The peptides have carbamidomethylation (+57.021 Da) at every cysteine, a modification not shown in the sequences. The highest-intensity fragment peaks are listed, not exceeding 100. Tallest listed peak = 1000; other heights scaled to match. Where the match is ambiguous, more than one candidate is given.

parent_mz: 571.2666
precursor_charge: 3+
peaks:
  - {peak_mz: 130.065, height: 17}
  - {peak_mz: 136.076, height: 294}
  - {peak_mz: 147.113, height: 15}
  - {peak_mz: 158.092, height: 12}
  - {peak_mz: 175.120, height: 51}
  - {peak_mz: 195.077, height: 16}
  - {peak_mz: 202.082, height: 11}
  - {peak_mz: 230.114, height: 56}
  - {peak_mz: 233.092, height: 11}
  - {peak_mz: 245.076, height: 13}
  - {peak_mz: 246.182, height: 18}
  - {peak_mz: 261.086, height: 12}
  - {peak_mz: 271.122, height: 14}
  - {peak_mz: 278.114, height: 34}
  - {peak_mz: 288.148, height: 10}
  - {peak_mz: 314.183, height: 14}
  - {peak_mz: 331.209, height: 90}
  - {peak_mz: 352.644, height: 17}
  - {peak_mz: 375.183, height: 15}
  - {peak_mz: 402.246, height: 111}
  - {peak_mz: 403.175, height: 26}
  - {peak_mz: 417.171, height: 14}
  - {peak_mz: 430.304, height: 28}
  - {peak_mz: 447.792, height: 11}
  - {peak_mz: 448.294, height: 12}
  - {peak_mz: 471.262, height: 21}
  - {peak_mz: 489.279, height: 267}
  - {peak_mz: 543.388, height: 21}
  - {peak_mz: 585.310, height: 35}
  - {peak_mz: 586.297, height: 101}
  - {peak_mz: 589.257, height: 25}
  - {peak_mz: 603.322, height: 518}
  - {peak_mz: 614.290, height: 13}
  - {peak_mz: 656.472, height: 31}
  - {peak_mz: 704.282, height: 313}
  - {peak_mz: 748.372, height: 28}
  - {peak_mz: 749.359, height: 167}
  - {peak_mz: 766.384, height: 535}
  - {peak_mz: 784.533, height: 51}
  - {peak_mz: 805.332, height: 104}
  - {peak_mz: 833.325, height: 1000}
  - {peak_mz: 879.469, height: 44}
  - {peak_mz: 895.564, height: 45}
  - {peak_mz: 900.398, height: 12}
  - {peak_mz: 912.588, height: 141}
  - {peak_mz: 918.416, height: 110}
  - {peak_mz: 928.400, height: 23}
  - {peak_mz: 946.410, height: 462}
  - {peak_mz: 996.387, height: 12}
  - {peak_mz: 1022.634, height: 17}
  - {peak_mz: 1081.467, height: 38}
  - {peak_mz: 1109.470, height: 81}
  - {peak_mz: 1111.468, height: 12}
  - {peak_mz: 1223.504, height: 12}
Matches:
1) MRDWDEIYNSAGVR - 99%
Modified residues: none
Formula: C73H110N22O24S
Matched intensity: 89%
Backbone bonds with an ion: 11 of 13
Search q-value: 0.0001
Source protein: glutamate synthase (NADH) (LOC113502498, A0A7E5WIC2)
Location: 1573-1586
Organism: Trichoplusia ni
Precursor neutral mass: 1710.778 Da
Matched peaks: 136.076 is Y immonium | 158.092 is y1-NH3 | 175.120 is y1 | 202.082 is int NS | 245.076 is int DE | 271.122 is b2-NH3 | 278.114 is int YN | 288.148 is b2 | 314.183 is y3-NH3 | 331.209 is y3 | 352.644 is b5(2+) | 375.183 is a3 | 402.246 is y4 | 403.175 is b3 | 417.171 is b6(2+) | 471.262 is y5-H2O | 489.279 is y5 | 585.310 is y6-H2O | 586.297 is y6-NH3 | 589.257 is b4 | 603.322 is y6 | 704.282 is b5 | 748.372 is y7-H2O | 749.359 is y7-NH3 | 766.384 is y7 | 805.332 is a6 | 833.325 is b6 | 879.469 is y8 | 918.416 is a7 | 928.400 is b7-H2O | 946.410 is b7 | 1109.470 is b8 | 1223.504 is b9

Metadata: The study's record names Spodoptera frugiperda and Trichoplusia ni. Enzyme used for proteolysis: trypsin. The peak lists were processed by MaxQuant, which moves fragments of known charge to their 1+ m/z.